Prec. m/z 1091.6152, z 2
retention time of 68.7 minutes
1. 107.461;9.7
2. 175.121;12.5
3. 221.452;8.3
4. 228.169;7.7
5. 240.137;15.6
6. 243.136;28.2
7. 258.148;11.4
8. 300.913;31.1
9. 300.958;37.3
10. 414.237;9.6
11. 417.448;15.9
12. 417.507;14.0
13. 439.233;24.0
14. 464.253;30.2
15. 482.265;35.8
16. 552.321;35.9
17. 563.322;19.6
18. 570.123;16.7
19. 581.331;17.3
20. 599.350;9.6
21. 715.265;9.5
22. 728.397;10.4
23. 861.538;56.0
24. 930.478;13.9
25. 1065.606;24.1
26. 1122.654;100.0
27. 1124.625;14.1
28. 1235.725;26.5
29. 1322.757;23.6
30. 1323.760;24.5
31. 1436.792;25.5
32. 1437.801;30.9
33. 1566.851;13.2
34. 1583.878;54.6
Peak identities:
| m/z | ion |
|---|---|
| 1122.654 | y10 |
| 861.538 | y7 |
| 1583.878 | y14 |
| 552.321 | y4 |
| 482.265 | b5-18 |
| 1437.801 | y13 isotope |
| 243.136 | b2 |
| 1235.725 | y11 |
| 1436.792 | y13 |
| 1323.760 | y12 isotope |
| 1065.606 | y9 |
| 439.233 | y3 |
| 1322.757 | y12 |
| 581.331 | b6-18 |
| 240.137 | internal VGT-18 |
| 930.478 | b9-17 |
| 1566.851 | y14-17 |
| 175.121 | y1 |
| 258.148 | internal VGT |
| 728.397 | b7-18 |
| 599.350 | b6 |
What it could be:
1) ELVGTVFNSIGGFPVILTYR 0.90
Formula: C103H160N24O28
Intensity explained: 73%
Source protein: 3-dehydroquinate dehydratase (KII88_07785, A0AB35G0G2)
Position in protein: 111-130
Neutral mass: 2181.216 Da
Stretches of unproven order: E1-L2, V3-V6, G12-F13, P14-I16, T18-Y19

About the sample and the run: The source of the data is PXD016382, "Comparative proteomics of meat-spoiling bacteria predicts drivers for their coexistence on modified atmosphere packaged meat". Conditions of this sample: material: bacterial cells; medium: meat simulation medium; time: exponential growth phase. Proteins were proteolysed with trypsin. Fragmentation was carried out by HCD, with Q Exactive HF-X as the instrument.